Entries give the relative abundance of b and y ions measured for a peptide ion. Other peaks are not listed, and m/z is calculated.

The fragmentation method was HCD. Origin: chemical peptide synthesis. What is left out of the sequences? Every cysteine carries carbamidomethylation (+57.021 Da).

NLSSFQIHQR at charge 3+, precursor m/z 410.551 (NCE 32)
<peaks>
175.119|4800 = y1
220.622|1400 = y3++
228.134|1400 = b2
277.164|200 = y4++
303.178|4199 = y2
341.193|800 = y5++
414.727|3201 = y6++
440.236|10000 = y3
458.243|1899 = y7++
553.320|7402 = y4
681.379|5698 = y5
828.448|2300 = y6
915.480|500 = y7
1002.512|200 = y8
</peaks>

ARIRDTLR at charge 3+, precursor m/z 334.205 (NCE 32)
<peaks>
175.119|10000 = y1
228.146|2000 = b2
249.169|600 = b4++
288.203|2400 = y2
306.682|3201 = b5++
330.693|1000 = y5++
387.235|2900 = y6++
389.251|2700 = y3
504.278|2000 = y4
</peaks>

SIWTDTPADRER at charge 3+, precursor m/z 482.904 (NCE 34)
<peaks>
175.119|1300 = y1
201.123|1200 = b2
230.635|1100 = y3++
304.162|400 = y2
372.193|2000 = y6++
387.203|100 = b3
422.717|10000 = y7++
460.263|1200 = y3
480.231|1801 = y8++
530.755|4099 = y9++
623.794|9102 = y10++
646.327|100 = y5
743.379|500 = y6
844.427|100 = y7
959.454|200 = y8
1060.502|100 = y9
</peaks>

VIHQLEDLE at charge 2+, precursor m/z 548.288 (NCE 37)
<peaks>
148.060|10000 = y1
213.160|200 = b2
261.145|1600 = y2
350.219|5601 = b3
360.706|300 = b6++
418.219|400 = b7++
478.277|4800 = b4
591.361|2900 = b5
720.404|1700 = b6
835.431|7202 = b7
948.515|400 = b8
</peaks>

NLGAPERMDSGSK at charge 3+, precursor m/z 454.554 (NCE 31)
<peaks>
147.113|1200 = y1
228.134|1300 = b2
234.145|600 = y2
285.156|300 = b3
291.166|300 = y3
378.198|2700 = y4
390.687|300 = y7++
455.208|500 = y8++
493.225|200 = y5
503.735|6899 = y9++
539.253|1200 = y10++
567.764|10000 = y11++
624.306|800 = y12++
780.367|100 = y7
1006.462|800 = y9
</peaks>

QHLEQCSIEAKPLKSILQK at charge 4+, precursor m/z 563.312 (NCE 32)
<peaks>
147.113|2100 = y1
266.125|1400 = b2
275.171|1300 = y2
318.659|1700 = b5++
379.209|1100 = b3
388.255|1600 = y3
398.674|300 = b6++
456.626|400 = y12+++
463.805|2500 = y8++
501.340|700 = y4
508.251|3201 = b4
527.853|1899 = y9++
538.980|400 = y14+++
588.372|3101 = y5
627.893|10000 = y11++
636.310|2900 = b5
684.435|6699 = y12++
716.466|1000 = y6
727.951|7100 = y13++
796.341|500 = b6
807.966|2600 = y14++
883.373|900 = b7
926.603|10000 = y8
996.457|300 = b8
1054.698|700 = y9
1125.735|500 = y10
</peaks>

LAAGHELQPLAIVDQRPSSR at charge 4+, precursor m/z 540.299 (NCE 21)
<peaks>
185.128|1200 = b2
346.690|100 = b7++
353.196|100 = y9+++
365.701|1700 = y6++
410.719|3899 = b8++
423.215|300 = y7++
446.921|6499 = y12+++
459.246|2000 = b9++
472.749|1300 = y8++
515.788|1000 = b10++
529.291|2600 = y9++
551.306|1000 = b11++
564.810|7500 = y10++
579.289|100 = b6
607.848|300 = b12++
621.352|900 = y11++
635.010|200 = y17+++
658.689|3701 = y18+++
669.878|10000 = y12++
682.368|1500 = y19+++
692.373|600 = b7
730.395|100 = y6
733.907|200 = y13++
820.431|2500 = b8
</peaks>

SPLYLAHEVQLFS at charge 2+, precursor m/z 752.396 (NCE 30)
<peaks>
106.050|300 = y1
185.092|1700 = b2
253.118|5801 = y2
298.176|2200 = b3
366.202|400 = y3
456.235|1400 = b8++
461.239|800 = b4
505.769|1899 = b9++
569.798|10000 = b10++
574.324|800 = b5
626.340|2100 = b11++
645.361|600 = b6
782.420|1300 = b7
859.431|300 = y7
911.462|2800 = b8
1010.531|4700 = b9
1138.589|8398 = b10
1206.615|500 = y10
1251.673|5200 = b11
1319.699|300 = y11
</peaks>

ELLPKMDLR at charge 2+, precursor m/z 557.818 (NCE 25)
<peaks>
175.119|200 = y1
243.134|5298 = b2
288.203|10000 = y2
331.686|100 = y5++
356.218|1000 = b3
380.213|4099 = y6++
403.230|200 = y3
436.755|2800 = y7++
493.297|900 = y8++
534.270|500 = y4
662.365|400 = y5
759.418|8501 = y6
827.433|4900 = b7
872.502|800 = y7
</peaks>

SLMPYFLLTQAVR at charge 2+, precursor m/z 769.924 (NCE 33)
<peaks>
175.119|900 = y1
201.123|5601 = b2
274.187|500 = y2
332.164|400 = b3
345.224|600 = y3
429.217|100 = b4
473.283|900 = y4
474.287|200 = y8++
574.331|3501 = y5
604.345|2500 = y10++
669.866|800 = y11++
687.415|4399 = y6
739.348|100 = b6
800.499|4199 = y7
947.567|5601 = y8
1110.631|2200 = y9
1207.683|10000 = y10
1338.724|600 = y11
</peaks>

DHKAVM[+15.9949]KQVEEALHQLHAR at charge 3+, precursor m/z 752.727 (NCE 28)
<peaks>
175.119|2500 = y1
246.156|1406 = y2
253.093|10000 = b2
381.212|2813 = y6++
383.215|1562 = y3
437.754|937 = y7++
452.225|2344 = b4
473.272|1250 = y8++
477.745|469 = b8++
496.299|1875 = y4
527.279|469 = b9++
537.794|937 = y9++
551.294|1718 = b5
591.800|469 = b10++
602.315|469 = y10++
624.358|3905 = y5
651.849|625 = y11++
656.322|937 = b11++
691.840|1875 = b12++
698.329|937 = b6
715.879|625 = y12++
748.382|2656 = b13++
761.417|6091 = y6
779.926|1406 = y13++
816.912|1094 = b14++
826.424|469 = b7
853.444|2813 = y14++
874.501|1718 = y7
880.941|937 = b15++
902.978|2500 = y15++
937.483|469 = b16++
938.497|7963 = y16++
945.538|1718 = y8
1002.544|5156 = y17++
1041.531|781 = b18++
1074.580|1094 = y9
1203.623|937 = y10
</peaks>

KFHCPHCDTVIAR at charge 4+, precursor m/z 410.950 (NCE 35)
<peaks>
175.119|5000 = y1
180.124|500 = y3++
207.118|200 = b3++
246.156|5498 = y2
276.171|400 = b2
359.240|10000 = y3
361.481|300 = b8+++
404.190|700 = b6++
413.230|500 = b3
458.309|1100 = y4
484.205|500 = b7++
541.718|2200 = b8++
559.356|200 = y5
573.260|400 = b4
592.242|800 = b9++
</peaks>

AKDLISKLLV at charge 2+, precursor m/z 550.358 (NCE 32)
<peaks>
118.086|3000 = y1
200.139|10000 = b2
231.170|8398 = y2
315.166|7100 = b3
344.254|700 = y3
378.734|400 = b7++
428.250|4500 = b4
435.276|2500 = b8++
472.349|2600 = y4
491.818|3201 = b9++
514.839|4199 = y9++
541.334|4299 = b5
559.381|8901 = y5
628.366|1400 = b6
672.465|5098 = y6
756.461|3701 = b7
785.549|3701 = y7
900.576|7598 = y8
</peaks>